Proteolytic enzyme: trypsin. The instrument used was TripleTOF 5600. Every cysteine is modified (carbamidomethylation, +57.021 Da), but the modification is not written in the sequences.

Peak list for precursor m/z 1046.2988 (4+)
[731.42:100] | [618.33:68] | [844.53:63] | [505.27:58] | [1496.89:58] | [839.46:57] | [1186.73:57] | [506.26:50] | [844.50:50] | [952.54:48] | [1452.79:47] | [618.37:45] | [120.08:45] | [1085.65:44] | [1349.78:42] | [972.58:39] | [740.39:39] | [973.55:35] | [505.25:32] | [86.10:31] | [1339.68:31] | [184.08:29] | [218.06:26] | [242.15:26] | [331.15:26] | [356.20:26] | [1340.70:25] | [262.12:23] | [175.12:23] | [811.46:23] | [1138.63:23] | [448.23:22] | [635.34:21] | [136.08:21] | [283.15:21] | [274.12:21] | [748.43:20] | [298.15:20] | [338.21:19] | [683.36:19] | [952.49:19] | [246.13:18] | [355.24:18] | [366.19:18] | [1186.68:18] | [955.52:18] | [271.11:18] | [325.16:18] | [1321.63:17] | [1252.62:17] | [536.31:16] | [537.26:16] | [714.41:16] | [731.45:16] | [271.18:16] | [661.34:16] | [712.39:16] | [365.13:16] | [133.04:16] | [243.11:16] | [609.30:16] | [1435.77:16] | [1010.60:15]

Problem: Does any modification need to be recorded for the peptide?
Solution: No, there is none to report.

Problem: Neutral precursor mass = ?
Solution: With 1.00728 as the proton mass, (m/z − 1.00728) × 4 = 4181.166 Da.

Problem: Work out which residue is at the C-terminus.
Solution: R, arginine.

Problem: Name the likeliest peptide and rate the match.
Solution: {"GFGLVEHVLGQDSILNQSNSIFGCIFYTLQLLLGCLR": "very strong"}

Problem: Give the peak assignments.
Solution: 175.12 = y_1; 448.23 = y_3; 505.25 = y_4; 618.33 = y_5; 731.42 = y_6; 844.50 = y_7; 972.58 = y_8; 1085.65 = y_9; 1186.68 = y_10; 1349.78 = y_11; 262.12 = b_3; 740.39 = b_7; 839.46 = b_8; 952.54 = b_9; 505.27 = b_10^2+; 1252.62 = b_12; 1339.68 = b_13; 1452.79 = b_14; 271.18 = y_2-NH3; 714.41 = y_6-NH3; 955.52 = y_8-NH3; 1321.63 = b_13-H2O; 661.34 = b_13-H2O^2+; 1435.77 = b_14-NH3; 218.06 = GC internal; 242.15 = LQ internal; 243.11 = NQ internal; 246.13 = CI-CO internal; 274.12 = CI internal; 331.15 = GCI internal; 355.24 = LQL internal; 365.13 = FGC internal; 506.26 = YTLQ internal; 133.04 = C(cam) immonium; 136.08 = Y immonium; 1340.70 = b_13 iso1

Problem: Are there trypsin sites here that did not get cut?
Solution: Missed cleavages: none.

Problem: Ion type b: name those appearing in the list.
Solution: b3, b7, b8, b9, b10, b12, b13 and b14.

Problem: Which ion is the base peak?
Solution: The peak at m/z 731.42 comes from y_6, that is, the last 6 residues (LLGCLR), charge 1+.